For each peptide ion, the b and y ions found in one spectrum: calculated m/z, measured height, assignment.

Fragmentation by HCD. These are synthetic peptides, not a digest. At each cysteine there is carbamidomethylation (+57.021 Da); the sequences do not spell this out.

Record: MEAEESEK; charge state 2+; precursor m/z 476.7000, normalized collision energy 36
147.113	100	y1
261.090	41	b2
363.187	75	y3
621.273	23	y5
692.310	90	y6

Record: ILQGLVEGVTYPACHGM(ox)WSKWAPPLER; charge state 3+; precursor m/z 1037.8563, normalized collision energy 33
175.119	37	y1
227.175	23	b2
355.234	11	b3
412.255	26	b4
514.298	12	y4
525.340	8	b5
611.351	100	y5
624.408	8	b6
682.388	31	y6
868.468	24	y7
969.959	33	y16²⁺
1083.595	14	y9
1102.014	10	y18²⁺
1151.548	9	y19²⁺
1180.059	9	y20²⁺
1244.580	9	y21²⁺
1269.674	7	y10
1473.731	8	y12

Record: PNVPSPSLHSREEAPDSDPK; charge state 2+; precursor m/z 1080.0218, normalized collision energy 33
147.113	4	y1
212.103	31	b2
244.166	65	y2
311.171	19	b3
446.225	8	y4
658.304	11	y6
729.341	3	y7
751.373	6	b14²⁺
832.897	9	y15²⁺
857.413	8	b16²⁺
858.384	2	y8
924.940	31	y17²⁺
958.443	100	b18²⁺
974.474	7	y18²⁺
1230.560	3	y11
1501.739	7	b14

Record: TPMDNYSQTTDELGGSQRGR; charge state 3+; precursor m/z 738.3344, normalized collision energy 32
199.108	26	b2
415.733	5	y8²⁺
480.254	27	y9²⁺
588.292	6	y11²⁺
638.816	14	y12²⁺
702.845	18	y13²⁺
746.361	80	y14²⁺
827.893	47	y15²⁺
884.914	57	y16²⁺
942.428	100	y17²⁺
1007.948	76	y18²⁺

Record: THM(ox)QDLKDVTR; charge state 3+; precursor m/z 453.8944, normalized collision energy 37
175.119	14	y1
239.114	32	b2
257.608	1	b4²⁺
276.167	9	y2
309.682	12	y5²⁺
315.121	1	b5²⁺
366.224	12	y6²⁺
375.235	35	y3
386.149	5	b3
423.738	2	y7²⁺
487.767	2	y8²⁺
490.262	100	y4
514.208	2	b4
561.285	2	y9²⁺
618.357	30	y5
629.235	9	b5
629.814	1	y10²⁺
731.441	6	y6
742.319	1	b6
846.468	7	y7
974.527	1	y8

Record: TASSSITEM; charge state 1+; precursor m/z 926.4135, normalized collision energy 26
173.092	11	b2
260.124	16	b3
279.101	19	y2
347.156	15	b4
380.149	84	y3
434.188	67	b5
493.233	100	y4
547.272	95	b6
580.265	20	y5
648.320	74	b7
667.297	7	y6
754.329	29	y7
777.362	71	b8

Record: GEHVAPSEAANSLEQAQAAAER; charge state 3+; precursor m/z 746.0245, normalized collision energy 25
175.119	30	y1
212.103	7	b4²⁺
304.162	22	y2
324.130	14	b3
375.199	40	y3
404.185	16	b8²⁺
423.199	15	b4
439.704	30	b9²⁺
446.236	69	y4
475.222	36	b10²⁺
494.236	35	b5
517.273	56	y5
532.244	20	b11²⁺
543.781	12	y10²⁺
575.760	72	b12²⁺
632.302	21	b13²⁺
644.318	12	y12²⁺
645.331	81	y6
696.823	43	b14²⁺
716.369	100	y7
760.852	16	b15²⁺
796.371	23	b16²⁺
807.363	18	b8
844.427	77	y8
860.400	65	b17²⁺
878.400	30	b9
895.919	67	b18²⁺
949.437	36	b10
973.470	88	y9
1063.480	21	b11
1086.554	32	y10
1263.596	17	b13
1392.639	10	b14

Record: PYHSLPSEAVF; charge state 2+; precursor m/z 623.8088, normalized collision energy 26
166.086	17	y1
261.123	1	b2
265.155	14	y2
336.192	1	y3
348.179	1	b6²⁺
391.695	2	b7²⁺
398.182	2	b3
456.217	26	b8²⁺
465.234	1	y4
485.214	3	b4
491.735	100	b9²⁺
541.269	12	b10²⁺
598.298	15	b5
649.319	6	y6
695.351	1	b6
762.403	1	y7
782.383	2	b7
911.426	11	b8
982.463	67	b9
1081.531	13	b10

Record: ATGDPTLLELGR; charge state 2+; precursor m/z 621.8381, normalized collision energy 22
173.092	50	b2
175.119	2	y1
230.114	3	b3
232.140	12	y2
345.140	97	b4
401.245	1	y7²⁺
442.193	5	b5
449.771	83	y8²⁺
474.267	27	y4
507.285	6	y9²⁺
535.796	11	y10²⁺
543.241	5	b6
586.320	19	y11²⁺
587.351	33	y5
656.325	12	b7
700.435	10	y6
769.409	10	b8
801.483	8	y7
898.536	100	y8
1011.536	3	b10
1013.563	5	y9
1068.557	1	b11
1070.584	34	y10
1171.632	1	y11

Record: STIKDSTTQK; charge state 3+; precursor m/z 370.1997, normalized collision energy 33
147.113	62	y1
189.087	38	b2
275.171	25	y2
376.219	50	y3
404.214	47	y7²⁺
460.756	6	y8²⁺
477.267	17	y4
545.293	8	b5
564.299	33	y5
632.325	4	b6
679.326	100	y6
807.421	49	y7

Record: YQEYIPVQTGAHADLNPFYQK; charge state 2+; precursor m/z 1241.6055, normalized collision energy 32
147.113	1	y1
275.171	10	y2
292.129	78	b2
421.172	100	b3
438.235	16	y3
584.235	51	b4
682.356	37	y5
697.319	10	b5
731.360	3	y13²⁺
794.372	2	b6
795.389	4	y14²⁺
796.399	10	y6
844.923	1	y15²⁺
893.440	49	b7
893.450	49	y16²⁺
909.483	13	y7
949.992	7	y17²⁺
1024.510	10	y8
1031.523	1	y18²⁺
1095.547	12	y9
1096.045	2	y19²⁺
1232.606	14	y10
1303.643	3	y11
1360.664	10	y12
1387.664	1	b12
1458.701	1	b13
1461.712	12	y13
1573.728	7	b14
1589.771	4	y14
1688.839	3	y15
1785.892	57	y16
1800.855	4	b16
1898.976	3	y17

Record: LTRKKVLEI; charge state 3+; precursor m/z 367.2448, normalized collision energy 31
132.102	100	y1
215.139	24	b2
261.145	6	y2
314.219	44	b5²⁺
363.753	47	b6²⁺
371.240	23	b3
420.295	44	b7²⁺
484.816	72	b8²⁺
493.821	18	y8²⁺
499.335	28	b4
627.430	46	b5
726.498	49	b6